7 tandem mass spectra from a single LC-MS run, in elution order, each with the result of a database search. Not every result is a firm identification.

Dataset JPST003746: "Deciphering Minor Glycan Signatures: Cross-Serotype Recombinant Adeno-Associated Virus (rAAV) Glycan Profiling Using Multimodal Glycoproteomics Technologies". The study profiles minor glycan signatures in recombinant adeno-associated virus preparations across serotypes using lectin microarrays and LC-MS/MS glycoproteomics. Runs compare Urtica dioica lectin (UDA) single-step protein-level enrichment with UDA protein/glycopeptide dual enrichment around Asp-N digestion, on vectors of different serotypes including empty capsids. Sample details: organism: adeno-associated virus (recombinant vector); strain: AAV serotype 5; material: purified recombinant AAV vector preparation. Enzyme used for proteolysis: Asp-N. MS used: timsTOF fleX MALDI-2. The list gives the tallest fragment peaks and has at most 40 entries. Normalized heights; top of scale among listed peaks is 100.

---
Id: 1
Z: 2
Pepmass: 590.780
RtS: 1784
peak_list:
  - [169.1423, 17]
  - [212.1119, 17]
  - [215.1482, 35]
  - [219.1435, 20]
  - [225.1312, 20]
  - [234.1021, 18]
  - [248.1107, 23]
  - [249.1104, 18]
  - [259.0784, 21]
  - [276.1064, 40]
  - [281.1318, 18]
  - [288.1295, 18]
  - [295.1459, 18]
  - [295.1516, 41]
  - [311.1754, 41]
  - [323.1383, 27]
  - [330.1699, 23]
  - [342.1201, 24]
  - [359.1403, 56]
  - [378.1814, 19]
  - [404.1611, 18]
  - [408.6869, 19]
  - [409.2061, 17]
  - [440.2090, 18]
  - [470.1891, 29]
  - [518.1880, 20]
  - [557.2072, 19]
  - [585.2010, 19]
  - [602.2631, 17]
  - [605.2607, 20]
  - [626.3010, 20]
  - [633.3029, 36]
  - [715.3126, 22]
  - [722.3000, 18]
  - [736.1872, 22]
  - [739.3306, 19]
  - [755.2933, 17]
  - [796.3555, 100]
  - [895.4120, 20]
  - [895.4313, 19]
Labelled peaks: none
Likeliest peptide: no peptide assigned

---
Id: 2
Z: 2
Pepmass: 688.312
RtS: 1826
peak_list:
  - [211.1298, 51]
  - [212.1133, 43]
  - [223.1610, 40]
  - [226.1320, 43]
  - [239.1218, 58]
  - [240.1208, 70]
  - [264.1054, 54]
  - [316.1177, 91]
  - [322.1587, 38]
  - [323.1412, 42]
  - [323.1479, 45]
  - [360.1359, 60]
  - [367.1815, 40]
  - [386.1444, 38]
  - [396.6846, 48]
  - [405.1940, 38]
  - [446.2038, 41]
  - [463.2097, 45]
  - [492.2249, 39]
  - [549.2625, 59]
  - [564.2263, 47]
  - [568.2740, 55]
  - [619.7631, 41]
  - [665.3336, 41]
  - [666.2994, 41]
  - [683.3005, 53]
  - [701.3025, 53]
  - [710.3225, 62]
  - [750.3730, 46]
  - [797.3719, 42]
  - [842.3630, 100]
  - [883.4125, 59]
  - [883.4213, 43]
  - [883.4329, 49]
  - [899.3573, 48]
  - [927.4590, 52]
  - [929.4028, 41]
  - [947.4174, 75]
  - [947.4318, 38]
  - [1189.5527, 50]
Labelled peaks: 947.4318 y8 | 1189.5527 y10 | 316.1177 b3 | 568.2740 y5-NH3 | 883.4213 y8-CH4SO | 929.4028 y8-H2O
Likeliest peptide: DAELSQM(ox)QTHIS
Posterior probability: 90%
Theoretical neutral mass: 1374.6085 Da

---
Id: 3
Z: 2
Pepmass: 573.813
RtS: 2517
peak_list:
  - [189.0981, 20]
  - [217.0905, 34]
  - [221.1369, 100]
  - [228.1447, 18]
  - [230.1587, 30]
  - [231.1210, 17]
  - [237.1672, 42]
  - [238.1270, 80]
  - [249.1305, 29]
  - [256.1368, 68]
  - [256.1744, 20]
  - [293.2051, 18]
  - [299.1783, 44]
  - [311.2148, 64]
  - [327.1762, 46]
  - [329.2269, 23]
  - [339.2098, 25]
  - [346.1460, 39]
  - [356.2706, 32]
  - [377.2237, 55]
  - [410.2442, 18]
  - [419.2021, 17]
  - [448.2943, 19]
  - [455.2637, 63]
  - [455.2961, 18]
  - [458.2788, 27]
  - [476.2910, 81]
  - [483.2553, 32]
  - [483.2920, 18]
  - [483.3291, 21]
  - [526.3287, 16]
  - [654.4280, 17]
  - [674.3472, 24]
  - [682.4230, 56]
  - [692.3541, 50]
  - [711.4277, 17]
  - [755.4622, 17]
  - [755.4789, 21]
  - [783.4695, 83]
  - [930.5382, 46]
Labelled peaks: none
Likeliest peptide: no confident match

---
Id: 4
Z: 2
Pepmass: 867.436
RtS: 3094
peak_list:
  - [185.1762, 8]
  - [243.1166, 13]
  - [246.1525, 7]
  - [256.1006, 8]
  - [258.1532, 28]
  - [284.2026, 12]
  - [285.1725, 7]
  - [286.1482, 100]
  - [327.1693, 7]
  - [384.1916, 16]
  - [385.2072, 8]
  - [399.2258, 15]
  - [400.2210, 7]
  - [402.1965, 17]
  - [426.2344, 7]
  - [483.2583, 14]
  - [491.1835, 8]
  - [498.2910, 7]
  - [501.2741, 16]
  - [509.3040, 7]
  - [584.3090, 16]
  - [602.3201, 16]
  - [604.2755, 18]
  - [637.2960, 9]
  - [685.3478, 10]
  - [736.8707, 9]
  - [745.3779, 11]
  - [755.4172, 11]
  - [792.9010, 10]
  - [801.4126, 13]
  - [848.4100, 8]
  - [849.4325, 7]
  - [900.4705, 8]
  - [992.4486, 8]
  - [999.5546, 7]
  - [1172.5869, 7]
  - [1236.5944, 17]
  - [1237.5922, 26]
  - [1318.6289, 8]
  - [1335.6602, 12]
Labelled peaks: 1236.5944 y11 | 1335.6602 y12 | 399.2258 b4 | 498.2910 b5 | 801.4126 b15++ | 1172.5869 y11-CH4SO | 1318.6289 y12-NH3 | 792.9010 b15-NH3++
Likeliest peptide: DGLLVGSEKVTM(ox)QNLN
Posterior probability: 60%

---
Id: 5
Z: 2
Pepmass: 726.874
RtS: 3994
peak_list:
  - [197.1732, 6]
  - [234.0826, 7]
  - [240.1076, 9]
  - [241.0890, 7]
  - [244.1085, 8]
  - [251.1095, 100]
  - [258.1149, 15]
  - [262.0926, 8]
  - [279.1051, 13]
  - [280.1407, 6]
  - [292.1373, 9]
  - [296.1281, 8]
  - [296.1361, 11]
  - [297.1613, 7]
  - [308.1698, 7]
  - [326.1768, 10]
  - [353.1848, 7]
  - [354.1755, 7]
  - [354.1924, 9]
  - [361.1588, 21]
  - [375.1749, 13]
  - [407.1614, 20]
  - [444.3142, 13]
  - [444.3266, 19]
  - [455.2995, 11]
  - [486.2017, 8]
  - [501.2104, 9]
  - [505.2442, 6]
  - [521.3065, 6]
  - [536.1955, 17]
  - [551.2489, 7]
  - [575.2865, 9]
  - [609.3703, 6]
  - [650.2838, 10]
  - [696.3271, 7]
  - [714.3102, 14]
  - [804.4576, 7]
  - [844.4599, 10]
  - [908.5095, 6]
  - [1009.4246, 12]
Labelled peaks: 444.3142 y4 | 804.4576 y7 | 407.1614 b3 | 536.1955 b4 | 1009.4246 b8
Likeliest peptide: DYQELM(ox)NVKLAL
Posterior probability: 90%
Theoretical neutral mass: 1451.7330 Da

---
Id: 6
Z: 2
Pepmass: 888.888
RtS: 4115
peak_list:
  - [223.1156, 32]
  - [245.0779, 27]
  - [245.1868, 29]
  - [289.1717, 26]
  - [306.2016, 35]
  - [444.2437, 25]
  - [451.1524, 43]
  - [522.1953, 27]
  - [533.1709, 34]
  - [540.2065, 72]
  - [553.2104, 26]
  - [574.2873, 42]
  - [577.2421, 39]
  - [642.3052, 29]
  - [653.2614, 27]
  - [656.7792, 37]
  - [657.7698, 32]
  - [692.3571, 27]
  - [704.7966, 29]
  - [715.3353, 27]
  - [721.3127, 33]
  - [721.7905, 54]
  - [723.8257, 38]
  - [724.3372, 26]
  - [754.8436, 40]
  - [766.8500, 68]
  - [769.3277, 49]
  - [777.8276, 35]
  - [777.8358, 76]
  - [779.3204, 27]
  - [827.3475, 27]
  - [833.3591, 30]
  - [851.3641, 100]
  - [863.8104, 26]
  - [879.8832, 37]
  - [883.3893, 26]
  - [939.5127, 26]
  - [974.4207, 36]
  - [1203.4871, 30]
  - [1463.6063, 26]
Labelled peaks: 574.2873 y5 | 766.8500 y14++ | 245.0779 b2 | 540.2065 b5 | 1203.4871 b11 | 777.8358 b14++ | 851.3641 b15++ | 451.1524 b4-H2O | 522.1953 b5-H2O | 769.3277 b14-NH3++ | 879.8832 prec-H2O++
Likeliest peptide: DESHAGC[+45.9877]EKSLHTLFG
Posterior probability: 90%

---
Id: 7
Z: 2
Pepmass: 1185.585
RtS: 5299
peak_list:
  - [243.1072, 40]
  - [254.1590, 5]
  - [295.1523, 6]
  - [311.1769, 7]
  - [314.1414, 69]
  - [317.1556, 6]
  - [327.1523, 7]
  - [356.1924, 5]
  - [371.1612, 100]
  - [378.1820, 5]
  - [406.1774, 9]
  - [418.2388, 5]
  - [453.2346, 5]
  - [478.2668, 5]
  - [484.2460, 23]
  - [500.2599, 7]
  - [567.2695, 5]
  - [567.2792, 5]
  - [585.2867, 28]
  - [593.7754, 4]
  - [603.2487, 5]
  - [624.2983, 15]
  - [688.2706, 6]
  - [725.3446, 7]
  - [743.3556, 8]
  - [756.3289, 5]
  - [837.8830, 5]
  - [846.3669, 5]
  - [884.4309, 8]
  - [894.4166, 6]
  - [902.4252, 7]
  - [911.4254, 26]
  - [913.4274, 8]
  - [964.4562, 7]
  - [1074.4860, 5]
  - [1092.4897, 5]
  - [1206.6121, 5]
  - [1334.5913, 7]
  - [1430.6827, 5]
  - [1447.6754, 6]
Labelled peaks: none
Likeliest peptide: not identified